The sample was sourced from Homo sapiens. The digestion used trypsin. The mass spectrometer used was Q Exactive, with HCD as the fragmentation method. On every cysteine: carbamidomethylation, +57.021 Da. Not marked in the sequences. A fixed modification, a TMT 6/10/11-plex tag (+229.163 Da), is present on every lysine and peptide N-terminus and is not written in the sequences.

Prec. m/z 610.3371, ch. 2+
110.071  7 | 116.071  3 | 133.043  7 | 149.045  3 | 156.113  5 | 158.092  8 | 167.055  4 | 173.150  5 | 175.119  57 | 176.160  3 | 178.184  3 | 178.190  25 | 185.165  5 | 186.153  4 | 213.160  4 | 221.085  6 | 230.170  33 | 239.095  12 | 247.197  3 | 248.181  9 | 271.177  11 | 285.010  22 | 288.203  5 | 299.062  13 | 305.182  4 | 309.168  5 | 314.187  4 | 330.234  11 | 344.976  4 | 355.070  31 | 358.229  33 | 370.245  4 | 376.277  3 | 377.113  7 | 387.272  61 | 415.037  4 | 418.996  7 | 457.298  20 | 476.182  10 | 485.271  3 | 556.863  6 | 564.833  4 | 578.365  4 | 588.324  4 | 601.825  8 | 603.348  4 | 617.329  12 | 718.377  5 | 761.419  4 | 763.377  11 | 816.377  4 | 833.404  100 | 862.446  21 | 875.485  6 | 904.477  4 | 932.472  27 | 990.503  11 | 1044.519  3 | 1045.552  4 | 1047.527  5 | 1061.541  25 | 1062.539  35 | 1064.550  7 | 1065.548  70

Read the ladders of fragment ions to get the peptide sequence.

The precursor at m/z 610.3371, charge 2+, has a neutral mass of 1218.660 Da.

Stepping through the y ions from the C-terminus, beginning from water plus a proton (19.018):
y1 175.119: +156.101 = R
y2 288.203: +113.084 = L/I
y3 387.272: +99.069 = V
y5 603.348: +216.076 = a gap, perhaps D + T, or E + S
y6 763.377: +160.029 = C(+57.02)
y7 862.446: +99.069 = V
Difference between MH+ and the last y ion: 357.22 = Q with the terminal +229.16

b ions read from the N-terminal end; the starting point is a proton (1.007):
b1 358.229: +357.222 = Q with the terminal +229.16
b2 457.298: +99.069 = V
b3 617.329: +160.031 = C(+57.02)
b4 718.377: +101.048 = T
b5 833.404: +115.027 = D
b6 932.472: +99.068 = V
b7 1045.552: +113.080 = L/I
Last b ion to whole peptide (MH+, less water): 156.10 = R

Result: QVCTDVIR, 1218.659 Da (calculated). Caveat: nothing in these steps tells L from I.

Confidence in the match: 0.99
Peak identities:
  833.40 b5
  387.27 y3
  175.12 y1
  358.23 b1
  230.17 tag ion
  932.47 b6
  862.45 y7
  457.30 b2
  617.33 b3
  271.18 y2-NH3
  330.23 a1
  763.38 y6
  476.18 int VCTD
  158.09 y1-NH3
  601.83 parent-NH3(2+)
  133.04 immonium C(cam)
  377.11 int CTD
  718.38 b4
  185.17 int VI-CO
  288.20 y2
  904.48 a6
  1045.55 b7
  603.35 y5
  370.25 y3-NH3
  816.38 b5-NH3
  213.16 int VI
  485.27 y4-NH3